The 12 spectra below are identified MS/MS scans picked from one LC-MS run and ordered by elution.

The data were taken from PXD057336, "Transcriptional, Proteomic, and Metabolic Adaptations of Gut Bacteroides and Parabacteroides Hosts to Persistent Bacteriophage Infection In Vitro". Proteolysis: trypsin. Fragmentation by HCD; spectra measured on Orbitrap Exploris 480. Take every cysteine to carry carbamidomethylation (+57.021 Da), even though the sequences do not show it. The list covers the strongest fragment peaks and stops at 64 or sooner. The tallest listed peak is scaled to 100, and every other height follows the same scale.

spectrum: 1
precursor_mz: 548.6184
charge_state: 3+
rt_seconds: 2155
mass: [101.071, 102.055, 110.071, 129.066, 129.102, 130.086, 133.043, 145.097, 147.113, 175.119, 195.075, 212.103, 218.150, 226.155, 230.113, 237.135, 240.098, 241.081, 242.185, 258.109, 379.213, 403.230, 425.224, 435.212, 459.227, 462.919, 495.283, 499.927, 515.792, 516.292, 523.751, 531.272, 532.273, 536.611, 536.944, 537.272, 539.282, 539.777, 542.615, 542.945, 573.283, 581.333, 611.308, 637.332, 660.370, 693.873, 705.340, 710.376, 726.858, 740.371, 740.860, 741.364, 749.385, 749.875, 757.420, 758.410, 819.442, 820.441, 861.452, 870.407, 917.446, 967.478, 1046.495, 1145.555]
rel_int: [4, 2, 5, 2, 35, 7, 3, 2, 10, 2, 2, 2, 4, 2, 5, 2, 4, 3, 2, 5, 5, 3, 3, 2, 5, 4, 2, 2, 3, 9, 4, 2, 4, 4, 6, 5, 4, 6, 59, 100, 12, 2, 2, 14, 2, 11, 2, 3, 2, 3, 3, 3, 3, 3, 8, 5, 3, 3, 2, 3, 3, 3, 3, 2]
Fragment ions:
m/z 147.113: y1 +K
m/z 218.150: y2 +A
m/z 403.230: y4 +AN
m/z 532.273: y5 +E
m/z 660.370: y6 +K
m/z 757.420: y7 +P
m/z 379.213: y7++
m/z 917.446: y8 +C
m/z 459.227: y8++
m/z 1046.495: y9 +E
m/z 523.751: y9++
m/z 1145.555: y10 +V
m/z 573.283: y10++
m/z 637.332: y11++ +K
m/z 425.224: y11+++
m/z 693.873: y12++ +I
m/z 462.919: y12+++
m/z 258.109: b2 +QE
m/z 129.102: y1-H2O
m/z 130.086: y1-NH3
m/z 749.875: y13-NH3++
m/z 240.098: b2-H2O
m/z 241.081: b2-NH3
m/z 581.333: b5-NH3
m/z 710.376: b6-NH3
m/z 870.407: b7-NH3
m/z 435.212: b7-H2O++
m/z 705.340: b12-NH3++
m/z 740.371: b13-H2O++
m/z 740.860: b13-NH3++
m/z 101.071: a1
m/z 230.113: a2
m/z 542.615: parent-H2O+++
m/z 542.945: parent-NH3+++
m/z 226.155: int. PK
m/z 242.185: int. IK
m/z 102.055: E immonium
m/z 133.043: C(cam) immonium
m/z 741.364: b13-NH3++ isotope
Assignment: QEIKVECPKEANAK - 99%

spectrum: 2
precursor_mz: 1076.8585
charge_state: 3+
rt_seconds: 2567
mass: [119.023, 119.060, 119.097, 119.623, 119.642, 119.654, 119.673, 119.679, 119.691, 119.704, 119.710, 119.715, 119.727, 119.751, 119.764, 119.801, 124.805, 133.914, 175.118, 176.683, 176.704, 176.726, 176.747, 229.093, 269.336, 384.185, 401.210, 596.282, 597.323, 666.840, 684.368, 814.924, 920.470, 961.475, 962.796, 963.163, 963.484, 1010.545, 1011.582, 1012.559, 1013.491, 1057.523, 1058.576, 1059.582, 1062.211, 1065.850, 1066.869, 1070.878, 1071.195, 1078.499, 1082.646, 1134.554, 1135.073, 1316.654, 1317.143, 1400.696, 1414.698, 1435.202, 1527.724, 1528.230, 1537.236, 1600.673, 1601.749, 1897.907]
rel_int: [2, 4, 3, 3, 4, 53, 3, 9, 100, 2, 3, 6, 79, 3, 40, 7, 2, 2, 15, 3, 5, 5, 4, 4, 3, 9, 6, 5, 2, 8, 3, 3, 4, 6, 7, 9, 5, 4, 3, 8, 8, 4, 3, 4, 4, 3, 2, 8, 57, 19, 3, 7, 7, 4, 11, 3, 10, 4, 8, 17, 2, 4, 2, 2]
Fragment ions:
m/z 175.118: y1 +R
m/z 401.210: y3 +PE
m/z 684.368: y6 +SPV
m/z 961.475: y8 +NY
m/z 1317.143: y23++
m/z 229.093: b2 +NN
m/z 596.282: b5 +NPR
m/z 920.470: b8 +PVQ
m/z 666.840: b11++ +QQR
m/z 814.924: b14++ +PAQ
m/z 1134.554: b20++
m/z 1414.698: b25++
m/z 1527.724: b27++ +PE
m/z 384.185: y3-NH3
m/z 1435.202: y25-NH3++
m/z 1071.195: parent-NH3+++
m/z 1528.230: b27++ isotope
Assignment: NNNPRPVQQQRPAQPNANNENYSPVPER - 90%

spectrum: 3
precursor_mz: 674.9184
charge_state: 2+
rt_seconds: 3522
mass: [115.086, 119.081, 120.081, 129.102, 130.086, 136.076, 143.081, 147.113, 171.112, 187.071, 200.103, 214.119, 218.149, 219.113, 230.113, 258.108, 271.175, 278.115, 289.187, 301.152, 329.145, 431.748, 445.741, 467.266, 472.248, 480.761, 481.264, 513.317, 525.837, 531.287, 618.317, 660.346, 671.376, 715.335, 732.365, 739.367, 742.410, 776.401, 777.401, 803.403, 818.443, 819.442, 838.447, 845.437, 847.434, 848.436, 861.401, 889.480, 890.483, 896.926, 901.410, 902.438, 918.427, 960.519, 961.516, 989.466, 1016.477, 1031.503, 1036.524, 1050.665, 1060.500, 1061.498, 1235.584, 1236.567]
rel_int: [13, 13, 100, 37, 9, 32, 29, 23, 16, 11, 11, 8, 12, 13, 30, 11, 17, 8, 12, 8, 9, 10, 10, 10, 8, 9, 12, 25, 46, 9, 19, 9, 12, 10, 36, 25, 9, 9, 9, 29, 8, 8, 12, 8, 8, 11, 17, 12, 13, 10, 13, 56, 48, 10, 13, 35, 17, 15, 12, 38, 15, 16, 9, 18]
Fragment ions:
m/z 147.113: y1 +K
m/z 1050.665: y9
m/z 525.837: y9++
m/z 143.081: b2 +AA
m/z 200.103: b3 +G
m/z 129.102: y1-H2O
m/z 130.086: y1-NH3
m/z 115.086: a2
Assignment: AAGVPPLQLINKK - 90%
Likely interfering peptide: IDKNSIFAAAADANSNQAAK, charge 3, m/z 674.01; its peaks: y2 218.149, y3 289.187, y5 531.287, y6 618.317, b6 671.376, y7 732.365, y8 803.403, b7 818.443, b8 889.480, y9 918.427, b9 960.519, y10 989.466, y11 1060.500

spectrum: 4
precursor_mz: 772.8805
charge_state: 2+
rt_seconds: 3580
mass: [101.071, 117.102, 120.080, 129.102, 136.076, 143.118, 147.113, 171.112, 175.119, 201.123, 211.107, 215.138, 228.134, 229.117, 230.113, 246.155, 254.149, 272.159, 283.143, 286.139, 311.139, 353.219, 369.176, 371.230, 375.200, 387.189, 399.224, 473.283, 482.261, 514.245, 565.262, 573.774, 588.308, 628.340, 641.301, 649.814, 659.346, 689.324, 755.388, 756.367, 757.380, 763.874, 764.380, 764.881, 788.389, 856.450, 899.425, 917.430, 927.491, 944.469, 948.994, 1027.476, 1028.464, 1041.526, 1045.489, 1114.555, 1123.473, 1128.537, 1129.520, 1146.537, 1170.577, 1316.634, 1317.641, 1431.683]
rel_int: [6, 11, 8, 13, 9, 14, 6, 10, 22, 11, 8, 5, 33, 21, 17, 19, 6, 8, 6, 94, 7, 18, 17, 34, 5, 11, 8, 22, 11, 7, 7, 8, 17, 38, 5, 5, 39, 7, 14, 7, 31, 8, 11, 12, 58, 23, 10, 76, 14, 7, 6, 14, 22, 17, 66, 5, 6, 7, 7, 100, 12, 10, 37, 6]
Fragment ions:
m/z 175.119: y1 +R
m/z 246.155: y2 +A
m/z 473.283: y4 +NI
m/z 588.308: y5 +D
m/z 659.346: y6 +A
m/z 788.389: y7 +E
m/z 917.430: y8 +E
m/z 1045.489: y9 +Q
m/z 1146.537: y10 +T
m/z 573.774: y10++
m/z 1316.634: y12 +GL
m/z 229.117: b2 +LD
m/z 286.139: b3 +G
m/z 399.224: b4 +L
m/z 899.425: y8-H2O
m/z 1027.476: y9-H2O
m/z 1028.464: y9-NH3
m/z 514.245: y9-H2O++
m/z 1128.537: y10-H2O
m/z 1129.520: y10-NH3
m/z 565.262: y10-NH3++
m/z 649.814: y12-H2O++
m/z 211.107: b2-H2O
m/z 482.261: b5-H2O
m/z 201.123: a2
m/z 371.230: a4
m/z 763.874: parent-H2O++
m/z 143.118: int. GL-CO
m/z 171.112: int. GL
m/z 215.138: int. LT
m/z 230.113: int. TQ
m/z 254.149: int. GLT-H2O
m/z 272.159: int. GLT
m/z 387.189: int. DGLT
m/z 101.071: Q immonium
m/z 764.380: parent-H2O++ isotope
m/z 764.881: parent-H2O++ 2nd isotope
Assignment: LDGLTQEEADNIAR - 99%
Likely interfering peptide: VQFENAVEPEQVR, charge 2, m/z 772.89; its peaks: b2 228.134, b3 375.200, y5 628.340, b6 689.324, y6 757.380, y7 856.450, y8 927.491, y9 1041.526, y10 1170.577, y11 1317.641

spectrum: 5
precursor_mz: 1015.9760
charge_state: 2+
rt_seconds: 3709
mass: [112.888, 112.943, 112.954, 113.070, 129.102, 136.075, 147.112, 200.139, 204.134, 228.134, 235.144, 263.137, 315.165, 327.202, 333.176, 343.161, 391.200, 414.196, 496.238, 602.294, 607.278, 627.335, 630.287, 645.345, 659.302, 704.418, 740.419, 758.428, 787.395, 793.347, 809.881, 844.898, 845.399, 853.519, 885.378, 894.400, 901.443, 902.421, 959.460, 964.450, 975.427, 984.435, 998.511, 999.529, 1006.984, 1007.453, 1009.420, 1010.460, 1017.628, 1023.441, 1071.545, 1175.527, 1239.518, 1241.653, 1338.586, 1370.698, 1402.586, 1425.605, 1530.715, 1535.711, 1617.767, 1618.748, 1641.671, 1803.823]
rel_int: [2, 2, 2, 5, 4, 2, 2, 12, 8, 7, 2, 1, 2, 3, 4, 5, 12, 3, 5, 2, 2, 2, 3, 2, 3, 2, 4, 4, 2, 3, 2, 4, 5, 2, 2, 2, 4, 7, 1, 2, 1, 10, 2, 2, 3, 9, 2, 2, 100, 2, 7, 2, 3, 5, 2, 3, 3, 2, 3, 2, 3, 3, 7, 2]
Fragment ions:
m/z 147.112: y1 +K
m/z 204.134: y2 +G
m/z 333.176: y3 +E
m/z 496.238: y4 +Y
m/z 659.302: y5 +Y
m/z 787.395: y6 +K
m/z 901.443: y7 +N
m/z 1071.545: y9 +GL
m/z 1241.653: y11 +GL
m/z 1370.698: y12 +E
m/z 1530.715: y13 +C
m/z 1617.767: y14 +S
m/z 844.898: y15++ +A
m/z 1803.823: y16 +D
m/z 902.421: y16++
m/z 228.134: b2 +NI
m/z 343.161: b3 +D
m/z 414.196: b4 +A
m/z 1535.711: b14
m/z 129.102: y1-H2O
m/z 200.139: a2
m/z 315.165: a3
m/z 1006.984: parent-H2O++
m/z 1007.453: parent-NH3++
m/z 136.075: Y immonium
m/z 845.399: y15++ isotope
Assignment: NIDASCEGLGLNKYYEGK - 99%

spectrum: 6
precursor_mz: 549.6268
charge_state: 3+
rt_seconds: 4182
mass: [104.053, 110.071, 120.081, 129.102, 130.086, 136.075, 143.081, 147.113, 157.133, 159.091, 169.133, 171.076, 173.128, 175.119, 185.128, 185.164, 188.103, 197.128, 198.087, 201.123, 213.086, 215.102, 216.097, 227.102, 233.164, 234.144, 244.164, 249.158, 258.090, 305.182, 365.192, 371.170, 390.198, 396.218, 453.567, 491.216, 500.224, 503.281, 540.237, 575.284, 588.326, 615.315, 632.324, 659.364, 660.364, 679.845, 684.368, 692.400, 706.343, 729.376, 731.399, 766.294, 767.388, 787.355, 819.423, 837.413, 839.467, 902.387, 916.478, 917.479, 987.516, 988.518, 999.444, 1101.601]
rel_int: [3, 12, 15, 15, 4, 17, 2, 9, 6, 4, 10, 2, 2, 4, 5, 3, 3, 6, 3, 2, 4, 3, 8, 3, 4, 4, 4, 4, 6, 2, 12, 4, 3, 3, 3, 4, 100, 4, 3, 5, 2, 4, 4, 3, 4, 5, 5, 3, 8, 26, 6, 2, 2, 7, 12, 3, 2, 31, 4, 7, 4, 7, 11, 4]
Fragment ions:
m/z 147.113: y1 +K
m/z 390.198: y3 +NE
m/z 503.281: y4 +L
m/z 632.324: y5 +E
m/z 729.376: y6 +P
m/z 365.192: y6++
m/z 767.388: y13++
m/z 185.128: b2 +LA
m/z 706.343: b6
m/z 819.423: b7 +I
m/z 129.102: y1-H2O
m/z 130.086: y1-NH3
m/z 157.133: a2
m/z 136.075: Y immonium
Assignment: LADYKDIVPELNEK - 99%
Likely interfering peptide: NTAPCIAWAAYHIR, charge 3, m/z 548.61; its peaks: y1 175.119, b2 216.097, y4 588.326, y5 659.364, y7 916.478, y8 987.516

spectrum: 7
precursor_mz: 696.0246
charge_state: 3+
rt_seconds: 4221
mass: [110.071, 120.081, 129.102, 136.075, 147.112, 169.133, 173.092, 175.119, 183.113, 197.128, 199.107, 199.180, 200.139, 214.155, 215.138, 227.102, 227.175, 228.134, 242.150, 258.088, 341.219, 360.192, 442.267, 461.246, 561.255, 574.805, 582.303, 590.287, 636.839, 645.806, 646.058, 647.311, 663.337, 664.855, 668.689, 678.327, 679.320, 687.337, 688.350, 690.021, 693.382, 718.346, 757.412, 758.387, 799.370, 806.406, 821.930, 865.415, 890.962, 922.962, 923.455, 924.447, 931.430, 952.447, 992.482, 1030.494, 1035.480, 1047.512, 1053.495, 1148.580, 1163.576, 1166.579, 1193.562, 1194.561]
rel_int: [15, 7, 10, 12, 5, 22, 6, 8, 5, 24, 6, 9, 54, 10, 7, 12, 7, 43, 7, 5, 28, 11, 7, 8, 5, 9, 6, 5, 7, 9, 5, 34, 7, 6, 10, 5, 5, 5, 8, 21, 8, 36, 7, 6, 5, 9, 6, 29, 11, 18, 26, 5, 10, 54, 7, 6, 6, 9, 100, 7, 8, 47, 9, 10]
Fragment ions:
m/z 175.119: y1 +R
m/z 636.839: y11++
m/z 693.382: y12++ +L
m/z 757.412: y13++ +Q
m/z 821.930: y14++ +E
m/z 922.962: y16++ +SD
m/z 242.150: b2 +QL
m/z 890.962: y16-CH4SO++
m/z 214.155: a2
m/z 690.021: parent-H2O+++
Assignment: QLSDEQLM[+15.9949]EAGVRPDLIR - 90%

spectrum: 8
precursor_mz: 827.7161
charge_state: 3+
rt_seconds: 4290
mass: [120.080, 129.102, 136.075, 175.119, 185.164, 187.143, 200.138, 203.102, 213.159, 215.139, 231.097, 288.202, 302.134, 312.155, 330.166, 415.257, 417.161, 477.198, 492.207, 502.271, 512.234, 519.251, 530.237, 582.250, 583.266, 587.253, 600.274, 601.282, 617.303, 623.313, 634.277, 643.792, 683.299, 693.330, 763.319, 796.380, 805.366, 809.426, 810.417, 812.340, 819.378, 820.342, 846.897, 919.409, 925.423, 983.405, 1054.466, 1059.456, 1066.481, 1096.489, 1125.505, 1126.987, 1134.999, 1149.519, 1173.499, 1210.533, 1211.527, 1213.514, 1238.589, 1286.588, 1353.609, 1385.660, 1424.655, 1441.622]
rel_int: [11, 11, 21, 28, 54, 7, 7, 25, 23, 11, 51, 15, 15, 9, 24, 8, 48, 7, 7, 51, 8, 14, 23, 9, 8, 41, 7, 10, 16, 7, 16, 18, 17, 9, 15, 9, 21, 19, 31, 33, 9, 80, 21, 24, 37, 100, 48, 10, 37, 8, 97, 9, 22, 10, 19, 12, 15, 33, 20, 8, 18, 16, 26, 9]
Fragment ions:
m/z 175.119: y1 +R
m/z 519.251: y4 +TNE
m/z 634.277: y5 +D
m/z 763.319: y6 +E
m/z 820.342: y7 +G
m/z 983.405: y8 +Y
m/z 492.207: y8++
m/z 1096.489: y9 +I
m/z 1210.533: y10 +N
m/z 1134.999: y19++
m/z 213.159: b2 +VL
m/z 1385.660: b12
m/z 693.330: b12++
m/z 185.164: a2
m/z 623.313: int. PSTHSI
m/z 120.080: F immonium
m/z 136.075: Y immonium
m/z 1211.527: y10 isotope
Assignment: VLPSTHSICFENIYGEDTNER - 90%
Likely interfering peptide: TEADIAELETYEDR, charge 2, m/z 827.87; its peaks: b2 231.097, b3 302.134, b4 417.161, y4 582.250, b6 601.282, y5 683.299, y6 812.340, y7 925.423, y8 1054.466, y9 1125.505, y10 1238.589, y11 1353.609, y12 1424.655

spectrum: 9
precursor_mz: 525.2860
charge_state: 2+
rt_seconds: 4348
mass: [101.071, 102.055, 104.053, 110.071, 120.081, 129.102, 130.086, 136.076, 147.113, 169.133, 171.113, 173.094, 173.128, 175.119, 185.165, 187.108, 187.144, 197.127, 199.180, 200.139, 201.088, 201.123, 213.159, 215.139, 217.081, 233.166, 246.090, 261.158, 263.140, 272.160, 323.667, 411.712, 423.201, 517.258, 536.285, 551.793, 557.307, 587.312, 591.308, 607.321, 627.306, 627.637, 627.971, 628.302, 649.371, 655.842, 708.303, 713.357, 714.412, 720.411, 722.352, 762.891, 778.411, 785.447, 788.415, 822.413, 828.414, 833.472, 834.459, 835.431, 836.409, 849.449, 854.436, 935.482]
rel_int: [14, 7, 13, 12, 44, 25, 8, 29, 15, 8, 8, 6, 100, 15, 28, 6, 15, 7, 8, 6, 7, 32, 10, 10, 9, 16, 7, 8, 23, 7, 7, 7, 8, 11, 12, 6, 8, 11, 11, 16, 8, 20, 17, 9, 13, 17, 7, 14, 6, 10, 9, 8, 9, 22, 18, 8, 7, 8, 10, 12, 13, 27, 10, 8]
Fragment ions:
m/z 175.119: y1 +R
m/z 423.201: y3 +TM[+15.9949]
m/z 536.285: y4 +I
m/z 649.371: y5 +I
m/z 778.411: y6 +E
m/z 849.449: y7 +A
m/z 201.123: b2 +SI
m/z 272.160: b3 +A
m/z 714.412: y6-CH4SO
m/z 785.447: y7-CH4SO
m/z 173.128: a2
m/z 102.055: E immonium
m/z 104.053: M immonium
Assignment: SIAEIITM[+15.9949]R - 99%

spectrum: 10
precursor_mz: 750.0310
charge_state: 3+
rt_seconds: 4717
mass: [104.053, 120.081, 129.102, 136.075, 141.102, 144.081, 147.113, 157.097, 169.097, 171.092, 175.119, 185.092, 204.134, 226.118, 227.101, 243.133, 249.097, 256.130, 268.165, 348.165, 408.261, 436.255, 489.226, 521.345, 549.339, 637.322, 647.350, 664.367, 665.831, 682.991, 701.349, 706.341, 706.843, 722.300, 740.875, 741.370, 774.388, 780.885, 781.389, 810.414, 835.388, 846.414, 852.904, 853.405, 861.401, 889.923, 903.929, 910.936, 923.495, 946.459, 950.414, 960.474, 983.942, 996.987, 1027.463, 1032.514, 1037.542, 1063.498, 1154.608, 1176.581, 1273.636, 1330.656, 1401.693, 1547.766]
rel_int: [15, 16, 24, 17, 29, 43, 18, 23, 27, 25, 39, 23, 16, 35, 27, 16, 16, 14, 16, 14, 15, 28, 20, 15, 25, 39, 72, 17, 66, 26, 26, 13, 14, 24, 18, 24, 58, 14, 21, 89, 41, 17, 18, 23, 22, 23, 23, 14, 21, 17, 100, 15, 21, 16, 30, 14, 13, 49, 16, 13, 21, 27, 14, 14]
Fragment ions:
m/z 147.113: y1 +K
m/z 204.134: y2 +G
m/z 664.367: y6
m/z 889.923: y16++
m/z 946.459: y17++ +L
m/z 996.987: y18++ +T
m/z 1032.514: y19++ +A
m/z 185.092: b2 +SP
m/z 256.130: b3 +A
m/z 129.102: y1-H2O
m/z 157.097: a2
m/z 120.081: F immonium
m/z 136.075: Y immonium
Assignment: SPATLTVNDAHDYAQVFVDGK - 90%

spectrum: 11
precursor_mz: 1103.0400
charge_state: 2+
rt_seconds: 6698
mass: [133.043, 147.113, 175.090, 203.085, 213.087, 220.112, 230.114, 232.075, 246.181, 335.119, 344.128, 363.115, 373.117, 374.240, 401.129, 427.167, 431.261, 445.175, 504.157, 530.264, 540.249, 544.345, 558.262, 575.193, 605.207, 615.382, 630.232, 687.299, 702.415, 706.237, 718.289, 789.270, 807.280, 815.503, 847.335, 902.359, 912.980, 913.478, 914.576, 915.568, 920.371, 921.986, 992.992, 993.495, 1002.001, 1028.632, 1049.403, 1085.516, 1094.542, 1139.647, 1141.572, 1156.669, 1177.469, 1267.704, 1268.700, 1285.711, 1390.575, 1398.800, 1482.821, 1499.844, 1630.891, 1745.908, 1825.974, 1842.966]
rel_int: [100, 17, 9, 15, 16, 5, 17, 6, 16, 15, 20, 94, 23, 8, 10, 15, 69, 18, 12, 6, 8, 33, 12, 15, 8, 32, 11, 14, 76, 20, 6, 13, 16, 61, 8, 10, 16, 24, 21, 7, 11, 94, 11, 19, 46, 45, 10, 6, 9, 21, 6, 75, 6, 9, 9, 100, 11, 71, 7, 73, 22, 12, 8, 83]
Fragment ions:
m/z 147.113: y1 +K
m/z 246.181: y2 +V
m/z 374.240: y3 +Q
m/z 431.261: y4 +G
m/z 544.345: y5 +L
m/z 615.382: y6 +A
m/z 702.415: y7 +S
m/z 815.503: y8 +L
m/z 914.576: y9 +V
m/z 1156.669: y11 +QN
m/z 1285.711: y12 +E
m/z 1398.800: y13 +L
m/z 1499.844: y14 +T
m/z 1630.891: y15 +M
m/z 1745.908: y16 +D
m/z 1842.966: y17 +P
m/z 921.986: y17++
m/z 1002.001: y18++ +C
m/z 203.085: b2 +MA
m/z 363.115: b3 +C
m/z 575.193: b5 +PD
m/z 706.237: b6 +M
m/z 807.280: b7 +T
m/z 920.371: b8 +L
m/z 1049.403: b9 +E
m/z 1177.469: b10 +Q
m/z 1390.575: b12 +NV
m/z 1139.647: y11-NH3
m/z 1267.704: y12-H2O
m/z 1482.821: y14-NH3
m/z 912.980: y17-H2O++
m/z 913.478: y17-NH3++
m/z 992.992: y18-H2O++
m/z 993.495: y18-NH3++
m/z 789.270: b7-H2O
m/z 902.359: b8-H2O
m/z 175.090: a2
m/z 335.119: a3
m/z 213.087: int. PD
m/z 232.075: int. AC
m/z 344.128: int. PDM
m/z 373.117: int. CPD
m/z 445.175: int. PDMT
m/z 504.157: int. CPDM
m/z 558.262: int. PDMTL
m/z 687.299: int. PDMTLE
m/z 133.043: C(cam) immonium
m/z 1268.700: y12-H2O isotope
Assignment: MACPDMTLEQNVLSALGQVK - 99%

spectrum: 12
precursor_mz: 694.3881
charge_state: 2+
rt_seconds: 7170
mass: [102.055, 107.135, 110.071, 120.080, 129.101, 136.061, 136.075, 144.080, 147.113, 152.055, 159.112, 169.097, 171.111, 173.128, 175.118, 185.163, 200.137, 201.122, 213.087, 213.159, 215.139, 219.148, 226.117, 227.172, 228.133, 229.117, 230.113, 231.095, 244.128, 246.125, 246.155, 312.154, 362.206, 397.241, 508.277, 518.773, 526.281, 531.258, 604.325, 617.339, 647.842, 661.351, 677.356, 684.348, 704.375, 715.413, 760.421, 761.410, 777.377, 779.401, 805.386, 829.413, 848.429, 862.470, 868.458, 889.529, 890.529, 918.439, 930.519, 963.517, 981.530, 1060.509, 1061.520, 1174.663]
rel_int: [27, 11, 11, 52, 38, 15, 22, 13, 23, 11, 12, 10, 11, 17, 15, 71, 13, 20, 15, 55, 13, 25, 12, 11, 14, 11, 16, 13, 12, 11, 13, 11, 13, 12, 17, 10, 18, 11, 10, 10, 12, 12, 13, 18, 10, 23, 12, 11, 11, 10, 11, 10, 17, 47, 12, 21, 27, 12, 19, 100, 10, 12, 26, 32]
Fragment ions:
m/z 175.118: y1 +R
m/z 246.155: y2 +A
m/z 715.413: y6
m/z 862.470: y7 +F
m/z 963.517: y8 +T
m/z 312.154: b3 +[-17.0265]-QSL
m/z 526.281: b5 +IT
m/z 508.277: b5-H2O
m/z 362.206: int. ITF
m/z 120.080: F immonium
Assignment: [-17.0265]-QSLITFDQILAR - 90%